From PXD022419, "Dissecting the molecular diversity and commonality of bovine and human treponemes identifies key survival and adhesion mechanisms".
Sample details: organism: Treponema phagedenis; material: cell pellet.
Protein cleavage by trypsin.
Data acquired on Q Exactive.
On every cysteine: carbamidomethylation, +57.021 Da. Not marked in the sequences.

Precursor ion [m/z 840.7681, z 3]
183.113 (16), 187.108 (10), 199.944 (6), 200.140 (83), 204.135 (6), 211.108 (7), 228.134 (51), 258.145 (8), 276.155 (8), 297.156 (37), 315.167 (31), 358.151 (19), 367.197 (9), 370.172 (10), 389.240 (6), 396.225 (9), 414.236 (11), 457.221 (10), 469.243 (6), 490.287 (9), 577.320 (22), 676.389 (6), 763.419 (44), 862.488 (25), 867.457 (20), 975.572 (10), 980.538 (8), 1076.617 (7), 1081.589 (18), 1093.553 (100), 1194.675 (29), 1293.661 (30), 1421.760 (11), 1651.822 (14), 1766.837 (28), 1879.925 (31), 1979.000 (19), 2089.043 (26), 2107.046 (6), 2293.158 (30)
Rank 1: NISVQVIDDDKGCTLVSVSTLEK, confident, 99%
Modifications: only the fixed ones | Explained intensity: 69% | Backbone bonds with an ion: 18 of 22 | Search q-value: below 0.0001 | Residues whose order the peaks leave open: N1-I2, G12-C13, E22-K23
Ion assignments:
- 187.108: int(SV)
- 200.140: a2
- 211.108: b2-NH3
- 228.134: b2
- 258.145: y2-H2O
- 276.155: y2
- 297.156: b3-H2O
- 315.167: b3
- 389.240: y3
- 396.225: b4-H2O
- 414.236: b4
- 490.287: y4
- 577.320: y5
- 676.389: y6
- 763.419: y7
- 862.488: y8
- 975.572: y9
- 1076.617: y10
- 1293.661: y12
- 1421.760: y13
- 1651.822: y15
- 1766.837: y16
- 1879.925: y17
- 1979.000: y18
- 2089.043: y19-H2O
- 2107.046: y19
- 2293.158: y21